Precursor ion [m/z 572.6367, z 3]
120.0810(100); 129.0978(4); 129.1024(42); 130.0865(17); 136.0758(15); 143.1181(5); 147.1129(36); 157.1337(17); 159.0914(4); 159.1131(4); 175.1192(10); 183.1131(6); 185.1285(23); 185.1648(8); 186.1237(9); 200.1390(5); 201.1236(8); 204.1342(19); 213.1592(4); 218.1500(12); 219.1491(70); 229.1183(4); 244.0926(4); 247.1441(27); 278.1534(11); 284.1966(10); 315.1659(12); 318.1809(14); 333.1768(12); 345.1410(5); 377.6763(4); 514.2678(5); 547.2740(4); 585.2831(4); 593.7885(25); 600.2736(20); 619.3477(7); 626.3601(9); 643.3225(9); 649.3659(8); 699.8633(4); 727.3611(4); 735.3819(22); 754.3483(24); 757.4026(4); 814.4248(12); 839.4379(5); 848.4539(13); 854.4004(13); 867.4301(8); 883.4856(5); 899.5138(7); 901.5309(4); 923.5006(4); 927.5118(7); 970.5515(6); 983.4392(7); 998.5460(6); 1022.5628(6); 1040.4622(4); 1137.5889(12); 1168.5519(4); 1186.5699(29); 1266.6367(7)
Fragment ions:
imm(F): 120.0810
a2: 219.1491
y1-H2O: 129.1024
y1: 147.1129
y10: 1186.5699
b2: 247.1441
y10²⁺: 593.7885
internal AL: 185.1285
y13²⁺: 735.3819
y2: 204.1342
internal AL-CO: 157.1337
y1-NH3: 130.0865
b3: 318.1809
y3: 333.1768
y3-H2O: 315.1659
internal VAL: 284.1966
y11²⁺: 643.3225
y2-H2O: 186.1237
internal LV-CO: 185.1648
internal EV-CO: 201.1236
y12²⁺: 699.8633
internal LV: 213.1592
internal EV: 229.1183
y10-H2O: 1168.5519
y5: 547.2740
Rank 1: FVALVPQREEVDEGK [0.99]
Error: -0.4 ppm | Bonds covered: 8 of 14 | Protein: DNA helicase (XRCC6, E6ZGL6) | Position in protein: 422-436 | Measured neutral mass: 1714.888 Da | Order taken from the database: F1-V2, P6-E10, V11-D12
Further peaks fit a co-eluting peptide: RDQLLMGLAK/2 at m/z 572.83, with y2 218.1500, b5 626.3601, b6 757.4026, b7 814.4248, b8 927.5118, b9 998.5460

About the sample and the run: The origin of the sample is Dicentrarchus labrax. European seabass juveniles were fed plant-based diets with four dietary methionine levels (0.77%, 1%, 1.36% and 1.66% w/w; 1% is the reference diet) for 85 days in triplicate tanks. Liver proteomes of three fish per tank (nine per diet) were compared by label-free shotgun proteomics to assess the hepatic response to methionine supplementation. Digestion was done with trypsin. The experiment used Q Exactive as its mass spectrometer.